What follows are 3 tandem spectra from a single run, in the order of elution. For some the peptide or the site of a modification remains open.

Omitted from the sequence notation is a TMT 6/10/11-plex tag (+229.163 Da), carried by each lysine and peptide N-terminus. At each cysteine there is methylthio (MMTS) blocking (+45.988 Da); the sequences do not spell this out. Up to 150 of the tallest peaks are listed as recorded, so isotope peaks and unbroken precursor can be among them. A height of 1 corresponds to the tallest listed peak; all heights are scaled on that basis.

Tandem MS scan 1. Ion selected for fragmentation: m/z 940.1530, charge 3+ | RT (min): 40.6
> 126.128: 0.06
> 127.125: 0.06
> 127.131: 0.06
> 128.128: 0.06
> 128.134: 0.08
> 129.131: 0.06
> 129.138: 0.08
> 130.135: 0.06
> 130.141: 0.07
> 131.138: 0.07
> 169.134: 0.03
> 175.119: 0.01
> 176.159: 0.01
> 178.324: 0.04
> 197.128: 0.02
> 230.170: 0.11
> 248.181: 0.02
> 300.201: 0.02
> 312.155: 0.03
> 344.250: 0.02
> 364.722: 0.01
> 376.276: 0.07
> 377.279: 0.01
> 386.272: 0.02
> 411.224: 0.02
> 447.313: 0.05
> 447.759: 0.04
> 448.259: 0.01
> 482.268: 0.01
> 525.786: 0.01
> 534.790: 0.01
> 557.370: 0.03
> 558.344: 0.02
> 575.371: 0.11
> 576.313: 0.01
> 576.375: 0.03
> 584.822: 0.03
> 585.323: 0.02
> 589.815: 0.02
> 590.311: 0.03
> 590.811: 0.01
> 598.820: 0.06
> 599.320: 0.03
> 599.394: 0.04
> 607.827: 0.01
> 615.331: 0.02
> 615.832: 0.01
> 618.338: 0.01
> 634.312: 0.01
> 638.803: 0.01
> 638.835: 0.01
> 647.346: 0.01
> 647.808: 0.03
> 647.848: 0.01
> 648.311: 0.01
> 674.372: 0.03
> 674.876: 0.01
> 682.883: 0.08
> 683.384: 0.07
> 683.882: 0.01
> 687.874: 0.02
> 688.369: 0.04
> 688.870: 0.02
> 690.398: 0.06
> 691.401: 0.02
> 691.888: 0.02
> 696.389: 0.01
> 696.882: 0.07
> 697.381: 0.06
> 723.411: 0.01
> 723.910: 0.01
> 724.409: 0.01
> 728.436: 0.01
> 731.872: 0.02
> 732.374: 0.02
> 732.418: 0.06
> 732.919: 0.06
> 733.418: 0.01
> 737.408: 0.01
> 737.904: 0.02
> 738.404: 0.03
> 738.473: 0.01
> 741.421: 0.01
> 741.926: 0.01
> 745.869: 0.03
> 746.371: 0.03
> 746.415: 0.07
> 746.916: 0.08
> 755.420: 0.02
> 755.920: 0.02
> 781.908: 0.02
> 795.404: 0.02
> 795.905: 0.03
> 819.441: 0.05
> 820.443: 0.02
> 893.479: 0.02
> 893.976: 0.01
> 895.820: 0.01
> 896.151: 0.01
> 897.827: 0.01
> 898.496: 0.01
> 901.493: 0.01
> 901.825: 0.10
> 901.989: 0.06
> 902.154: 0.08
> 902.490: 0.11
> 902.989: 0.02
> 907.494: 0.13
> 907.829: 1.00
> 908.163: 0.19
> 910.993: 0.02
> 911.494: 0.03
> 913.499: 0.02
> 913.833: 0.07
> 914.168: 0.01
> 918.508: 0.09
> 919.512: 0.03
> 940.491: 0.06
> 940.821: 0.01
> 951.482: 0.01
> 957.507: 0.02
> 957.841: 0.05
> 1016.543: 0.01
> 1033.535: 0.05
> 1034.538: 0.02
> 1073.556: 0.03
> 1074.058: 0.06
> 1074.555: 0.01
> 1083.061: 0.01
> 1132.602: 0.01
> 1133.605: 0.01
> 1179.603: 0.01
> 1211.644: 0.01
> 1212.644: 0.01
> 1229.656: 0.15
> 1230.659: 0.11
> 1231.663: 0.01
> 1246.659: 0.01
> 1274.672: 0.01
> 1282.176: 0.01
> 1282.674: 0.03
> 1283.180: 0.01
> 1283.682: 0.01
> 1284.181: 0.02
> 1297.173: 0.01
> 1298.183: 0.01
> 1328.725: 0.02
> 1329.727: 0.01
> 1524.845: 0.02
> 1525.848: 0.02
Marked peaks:
- y9, 1229.66
- p-H3PO4+++, 907.49
- y9 isotope, 1230.66
- b15-H3PO4++ isotope, 902.49
- y3, 575.37
- cleaved tag, 230.17
- y6, 918.51
- tag reporter, 128.13
- b12-H3PO4++ isotope, 746.92
- tag reporter, 129.14
- tag reporter, 131.14
- b12-H3PO4++, 746.42
- y1, 376.28
- b11-H3PO4++, 696.88
- tag reporter, 130.14
- tag reporter, 127.13
- b11-H3PO4++ isotope, 697.38
- b15-H3PO4++, 901.99
- tag reporter, 128.13
- tag reporter, 130.14
- tag reporter, 127.13
- tag reporter, 126.13
- b9-H3PO4++, 598.82
- y4, 690.40
- b18-H3PO4++ isotope, 1074.06
- tag reporter, 129.13
- y7, 1033.54
- y5, 819.44
- y2, 447.31
- b6-H3PO4++, 447.76
- b3, 599.39
- y6 isotope, 919.51
- PVD internal, 312.16
- b11++, 745.87
- b18-H3PO4++, 1073.56
- b9++, 647.81
- b12++ isotope, 795.91
- y3 isotope, 576.38
- b11++ isotope, 746.37
- b9-H3PO4++ isotope, 599.32
- y7 isotope, 1034.54
- y5 isotope, 820.44
- y3-NH3, 558.34
- b12++, 795.40
- y10, 1328.73
- y12 isotope, 1525.85
- y9++, 615.33
- VPVD internal, 411.22
- b1, 386.27
- b15-H3PO4++ 2nd isotope, 902.99
- y12, 1524.85
- b3++, 300.20
- y4 isotope, 691.40
- b10-H3PO4++ isotope, 647.85
- b18-H3PO4++ 2nd isotope, 1074.56
- b4, 728.44
- b9++ isotope, 648.31
- b9-H2O++, 638.80
- b8-H3PO4++, 534.79
- b6-H3PO4++ isotope, 448.26
- y10 isotope, 1329.73
- y1 isotope, 377.28
- y9-H2O, 1211.64
- y9 2nd isotope, 1231.66
- y8 isotope, 1133.61
- y9++ isotope, 615.83
- y8, 1132.60
- y9-H2O isotope, 1212.64
- b10-H3PO4++, 647.35
- b4++, 364.72
Potential peptides: {"RGREPS(+79.97)SSQPVVPVDVEDQAK": "80%", "RGREPSSS(+79.97)QPVVPVDVEDQAK": "10%", "RGREPSS(+79.97)SQPVVPVDVEDQAK": "10%"}
These differ only in where the modification sits.
Protein match: Pre-B-cell leukemia transcription factor-interacting protein 1 (Pbxip1, Q3TVI8)
Protein's organism: Mus musculus
Observed mass: 2817.437 Da

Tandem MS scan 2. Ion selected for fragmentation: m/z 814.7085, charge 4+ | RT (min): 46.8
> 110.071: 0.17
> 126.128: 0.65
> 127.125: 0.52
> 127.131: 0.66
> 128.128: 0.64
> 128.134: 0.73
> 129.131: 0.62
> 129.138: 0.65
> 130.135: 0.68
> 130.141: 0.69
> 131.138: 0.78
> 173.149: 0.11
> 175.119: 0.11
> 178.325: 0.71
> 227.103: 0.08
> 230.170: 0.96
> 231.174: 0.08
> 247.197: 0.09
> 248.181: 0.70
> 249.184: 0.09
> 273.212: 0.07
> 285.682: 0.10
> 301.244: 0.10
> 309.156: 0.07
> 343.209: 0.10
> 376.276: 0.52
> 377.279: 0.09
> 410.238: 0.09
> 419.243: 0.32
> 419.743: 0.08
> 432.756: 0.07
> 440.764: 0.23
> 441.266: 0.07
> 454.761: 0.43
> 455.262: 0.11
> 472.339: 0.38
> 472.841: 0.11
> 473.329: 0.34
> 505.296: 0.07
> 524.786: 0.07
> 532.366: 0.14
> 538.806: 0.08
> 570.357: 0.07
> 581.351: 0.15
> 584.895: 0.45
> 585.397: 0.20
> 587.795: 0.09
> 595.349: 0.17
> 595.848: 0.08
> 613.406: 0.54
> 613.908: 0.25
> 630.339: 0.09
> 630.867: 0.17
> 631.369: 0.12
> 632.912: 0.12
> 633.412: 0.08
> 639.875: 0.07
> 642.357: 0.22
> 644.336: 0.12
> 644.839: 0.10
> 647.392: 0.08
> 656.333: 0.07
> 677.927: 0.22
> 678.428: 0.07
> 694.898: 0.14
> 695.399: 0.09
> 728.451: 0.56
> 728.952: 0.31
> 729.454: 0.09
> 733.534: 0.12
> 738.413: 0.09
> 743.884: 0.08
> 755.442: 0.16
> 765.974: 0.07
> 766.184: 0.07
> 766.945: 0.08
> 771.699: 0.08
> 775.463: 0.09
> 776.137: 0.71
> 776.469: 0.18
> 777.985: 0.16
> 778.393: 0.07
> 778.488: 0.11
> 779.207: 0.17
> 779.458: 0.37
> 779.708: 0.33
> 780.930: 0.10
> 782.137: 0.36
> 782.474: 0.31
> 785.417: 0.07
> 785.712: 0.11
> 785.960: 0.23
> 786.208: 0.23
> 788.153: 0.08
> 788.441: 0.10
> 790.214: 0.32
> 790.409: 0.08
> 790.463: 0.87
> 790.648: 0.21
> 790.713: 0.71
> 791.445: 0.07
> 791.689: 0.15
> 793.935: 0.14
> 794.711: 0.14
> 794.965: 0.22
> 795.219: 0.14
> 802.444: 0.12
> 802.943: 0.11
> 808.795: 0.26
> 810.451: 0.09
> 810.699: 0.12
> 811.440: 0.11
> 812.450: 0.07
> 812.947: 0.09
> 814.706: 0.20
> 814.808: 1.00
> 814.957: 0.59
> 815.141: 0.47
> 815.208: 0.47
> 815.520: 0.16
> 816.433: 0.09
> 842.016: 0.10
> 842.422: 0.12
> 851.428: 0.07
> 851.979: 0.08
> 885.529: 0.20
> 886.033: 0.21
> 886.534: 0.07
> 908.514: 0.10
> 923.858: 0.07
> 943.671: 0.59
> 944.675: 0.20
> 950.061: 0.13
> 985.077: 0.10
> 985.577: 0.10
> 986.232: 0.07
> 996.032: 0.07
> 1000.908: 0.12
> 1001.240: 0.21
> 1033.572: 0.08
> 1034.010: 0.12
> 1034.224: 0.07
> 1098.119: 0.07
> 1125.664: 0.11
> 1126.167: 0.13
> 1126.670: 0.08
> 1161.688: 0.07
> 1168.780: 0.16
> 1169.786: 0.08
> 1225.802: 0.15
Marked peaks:
- cleaved tag, 230.17
- p-H3PO4++++ isotope, 790.46
- tag reporter, 131.14
- tag reporter, 128.13
- p-H3PO4++++ 2nd isotope, 790.71
- tag reporter, 130.14
- tag reporter, 130.14
- tag reporter, 127.13
- tag reporter, 129.14
- tag reporter, 126.13
- tag reporter, 128.13
- tag reporter, 129.13
- y4, 943.67
- p++++ isotope, 814.96
- y10++, 728.45
- y8++, 613.41
- tag reporter, 127.13
- y1, 376.28
- p++++ 2nd isotope, 815.21
- y7++, 584.90
- b7-H3PO4++, 454.76
- y4++, 472.34
- p-H3PO4++++, 790.21
- b6-H3PO4++, 419.24
- y10++ isotope, 728.95
- y8++ isotope, 613.91
- y9++, 677.93
- y13++ isotope, 886.03
- y4 isotope, 944.68
- p++++, 814.71
- y7++ isotope, 585.40
- y13++, 885.53
- b10-H3PO4++, 595.35
- b11-H3PO4++, 630.87
- y11++, 777.99
- y7, 1168.78
- y8, 1225.80
- b12-H3PO4++, 694.90
- y18++ isotope, 1126.17
- b10++, 644.34
- b14-H2O++, 842.42
- b11-H3PO4++ isotope, 631.37
- b14-H3PO4++, 802.44
- p-NH3++++ isotope, 810.70
- y2, 733.53
- y18++, 1125.66
- y4++ isotope, 472.84
- b7-H3PO4++ isotope, 455.26
- b14-H3PO4++ isotope, 802.94
- y11++ isotope, 778.49
- y15++, 985.08
- b10++ isotope, 644.84
- y15++ isotope, 985.58
- b3++, 285.68
- y12++, 842.02
- b7-H3PO4, 908.51
- y1 isotope, 377.28
- b9++, 587.80
- b12-H3PO4++ isotope, 695.40
- p-NH3++++, 810.45
- b13-H3PO4++, 738.41
- y10++ 2nd isotope, 729.45
- b12++, 743.88
- b15-H3PO4++, 851.98
- y7 isotope, 1169.79
- b10-H3PO4++ isotope, 595.85
- b6-H3PO4++ isotope, 419.74
- cleaved tag isotope, 231.17
- y18++ 2nd isotope, 1126.67
- b9-H3PO4++, 538.81
- y13++ 2nd isotope, 886.53
- b14++, 851.43
- b3, 570.36
- b13-H2O++, 778.39
- y9++ isotope, 678.43
Potential peptides: {"SPRPTS(+79.97)APAIAQSQVTEGPGAPIKK": "75%", "SPRPT(+79.97)SAPAIAQSQVTEGPGAPIKK": "25%"}
These differ only in where the modification sits.
Protein match: Protein 4.1 (Epb41, P48193)
Protein's organism: Mus musculus
Observed mass: 3254.805 Da

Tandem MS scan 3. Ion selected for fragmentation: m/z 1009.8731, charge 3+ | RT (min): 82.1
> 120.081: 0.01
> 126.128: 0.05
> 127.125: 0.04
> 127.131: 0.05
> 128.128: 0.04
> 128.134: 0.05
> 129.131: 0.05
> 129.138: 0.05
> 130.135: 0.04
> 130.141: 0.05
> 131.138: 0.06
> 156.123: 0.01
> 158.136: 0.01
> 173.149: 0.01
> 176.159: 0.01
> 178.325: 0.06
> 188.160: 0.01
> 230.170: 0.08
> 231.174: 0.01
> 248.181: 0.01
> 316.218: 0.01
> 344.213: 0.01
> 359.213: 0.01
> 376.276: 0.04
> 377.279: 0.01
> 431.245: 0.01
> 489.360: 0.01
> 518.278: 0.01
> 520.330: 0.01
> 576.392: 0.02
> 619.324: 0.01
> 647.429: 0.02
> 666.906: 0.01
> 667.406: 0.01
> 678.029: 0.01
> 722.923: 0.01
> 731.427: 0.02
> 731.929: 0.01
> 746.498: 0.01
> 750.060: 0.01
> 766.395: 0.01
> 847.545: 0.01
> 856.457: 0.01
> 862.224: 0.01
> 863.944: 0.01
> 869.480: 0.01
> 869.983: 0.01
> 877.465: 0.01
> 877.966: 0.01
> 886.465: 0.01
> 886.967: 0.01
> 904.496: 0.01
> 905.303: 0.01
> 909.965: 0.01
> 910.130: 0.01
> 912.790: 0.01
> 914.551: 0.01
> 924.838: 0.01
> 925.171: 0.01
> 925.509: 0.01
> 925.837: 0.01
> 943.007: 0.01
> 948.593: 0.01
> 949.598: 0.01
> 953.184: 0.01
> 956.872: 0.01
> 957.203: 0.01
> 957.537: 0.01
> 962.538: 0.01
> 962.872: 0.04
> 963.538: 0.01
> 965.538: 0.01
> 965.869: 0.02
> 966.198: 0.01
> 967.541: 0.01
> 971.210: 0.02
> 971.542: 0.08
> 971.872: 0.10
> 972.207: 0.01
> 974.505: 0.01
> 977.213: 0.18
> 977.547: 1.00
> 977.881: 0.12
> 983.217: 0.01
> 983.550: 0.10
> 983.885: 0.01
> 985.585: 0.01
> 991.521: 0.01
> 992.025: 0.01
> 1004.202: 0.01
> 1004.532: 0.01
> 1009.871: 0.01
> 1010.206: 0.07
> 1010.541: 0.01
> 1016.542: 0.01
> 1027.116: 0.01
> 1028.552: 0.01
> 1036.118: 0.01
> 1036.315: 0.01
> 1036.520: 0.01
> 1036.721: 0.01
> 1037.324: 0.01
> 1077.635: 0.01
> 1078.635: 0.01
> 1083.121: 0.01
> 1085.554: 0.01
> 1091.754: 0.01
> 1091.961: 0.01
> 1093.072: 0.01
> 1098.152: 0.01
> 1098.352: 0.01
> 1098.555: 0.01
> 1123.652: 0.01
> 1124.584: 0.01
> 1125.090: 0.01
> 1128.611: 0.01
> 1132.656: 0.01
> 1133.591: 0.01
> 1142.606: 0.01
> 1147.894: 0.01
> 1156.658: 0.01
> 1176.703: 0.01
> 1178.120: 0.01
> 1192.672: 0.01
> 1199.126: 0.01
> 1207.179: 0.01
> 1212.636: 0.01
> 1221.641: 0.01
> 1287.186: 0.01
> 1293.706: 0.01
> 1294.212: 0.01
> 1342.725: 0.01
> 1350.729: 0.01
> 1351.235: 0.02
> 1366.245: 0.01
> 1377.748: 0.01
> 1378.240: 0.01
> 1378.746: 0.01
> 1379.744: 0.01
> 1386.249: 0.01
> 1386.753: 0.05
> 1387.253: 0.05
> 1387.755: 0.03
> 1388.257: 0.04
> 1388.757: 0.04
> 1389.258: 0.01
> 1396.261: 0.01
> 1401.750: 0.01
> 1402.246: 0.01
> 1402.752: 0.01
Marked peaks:
- p-H3PO4+++, 977.21
- cleaved tag, 230.17
- tag reporter, 131.14
- tag reporter, 129.13
- tag reporter, 130.14
- tag reporter, 126.13
- tag reporter, 128.13
- tag reporter, 129.14
- tag reporter, 127.13
- tag reporter, 130.14
- tag reporter, 127.13
- tag reporter, 128.13
- y1, 376.28
- y11++, 731.43
- y4, 647.43
- y3, 576.39
- y11++ isotope, 731.93
- y10++, 666.91
- y2, 489.36
- y13++ isotope, 869.98
- y7, 948.59
- F immonium, 120.08
- b1, 344.21
- b2, 431.25
- p-NH3+++, 1004.20
- y10++ isotope, 667.41
- y13++, 869.48
- b11-H3PO4++ isotope, 877.97
- y5, 746.50
- y15-NH3++, 1083.12
- b11-H3PO4++, 877.47
- y6, 847.55
- y9, 1176.70
- p+++, 1009.87
- p-NH3+++ isotope, 1004.53
- b7-H3PO4, 1192.67
- y8, 1077.64
- y17-NH3++, 1207.18
- a1, 316.22
- y1 isotope, 377.28
- cleaved tag isotope, 231.17
- y8 isotope, 1078.64
- y19-H3PO4++, 1293.71
- b13-H3PO4++, 991.52
- y19-H3PO4++ isotope, 1294.21
- y7 isotope, 949.60
- y16-NH3++, 1156.66
Potential peptides: {"NSS(+79.97)TFKSFEERVETTVASLK": "45%", "NSSTFKS(+79.97)FEERVETTVASLK": "25%", "NSST(+79.97)FKSFEERVETTVASLK": "20%"}
These differ only in where the modification sits.
Protein match: Tumor protein D53 (Tpd52l1, O54818)
Protein's organism: Mus musculus
Observed mass: 3026.597 Da

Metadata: Derived from Mus musculus. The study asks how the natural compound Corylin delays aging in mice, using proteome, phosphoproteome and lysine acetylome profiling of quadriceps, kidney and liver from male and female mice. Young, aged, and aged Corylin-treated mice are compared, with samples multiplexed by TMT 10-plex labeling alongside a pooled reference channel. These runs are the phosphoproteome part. Recorded for this sample: strain: C57BL/6J; material: quadriceps muscle; extract: TiO2 phosphopeptide enrichment (acetyl-lysine flow-through); sex: male; mixed groups: young, aged, aged + Corylin, pooled reference. Proteolysis: trypsin. Acquired on Orbitrap Fusion Lumos.